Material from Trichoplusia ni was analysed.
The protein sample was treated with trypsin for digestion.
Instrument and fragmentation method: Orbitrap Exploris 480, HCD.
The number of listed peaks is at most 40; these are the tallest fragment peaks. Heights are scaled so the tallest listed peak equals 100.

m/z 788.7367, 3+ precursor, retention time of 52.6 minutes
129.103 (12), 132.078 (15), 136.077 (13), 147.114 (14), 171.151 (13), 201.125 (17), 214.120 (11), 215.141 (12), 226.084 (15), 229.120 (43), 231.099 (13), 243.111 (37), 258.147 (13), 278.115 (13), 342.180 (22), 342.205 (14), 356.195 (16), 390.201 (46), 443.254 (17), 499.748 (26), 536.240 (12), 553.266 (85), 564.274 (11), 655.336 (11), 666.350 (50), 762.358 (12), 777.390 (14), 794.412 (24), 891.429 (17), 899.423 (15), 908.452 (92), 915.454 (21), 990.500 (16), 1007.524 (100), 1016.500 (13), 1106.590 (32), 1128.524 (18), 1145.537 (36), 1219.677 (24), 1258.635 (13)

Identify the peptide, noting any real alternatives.
1) LDITTENQTELVVNQIYNEK [99%]

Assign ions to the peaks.
* 1007.524 = y8
* 908.452 = y7
* 553.266 = y4
* 666.350 = y5
* 390.201 = y3
* 229.120 = b2
* 243.111 = internal-NQ
* 1145.537 = b10
* 1106.590 = y9
* 1219.677 = y10
* 794.412 = y6
* 342.180 = internal-VNQ
* 915.454 = b8
* 1128.524 = b10-NH3
* 443.254 = b4
* 201.125 = a2
* 891.429 = y7-NH3
* 356.195 = internal-NQI
* 990.500 = y8-NH3
* 147.114 = y1
* 777.390 = y6-NH3
* 342.205 = b3
* 1258.635 = b11
* 1016.500 = b9
* 231.099 = internal-TE
* 278.115 = internal-YN
* 136.077 = immonium Y
* 258.147 = y2-H2O
* 215.141 = internal-IT
* 129.103 = y1-H2O
* 536.240 = y4-NH3
* 214.120 = internal-VN
* 655.336 = b6-H2O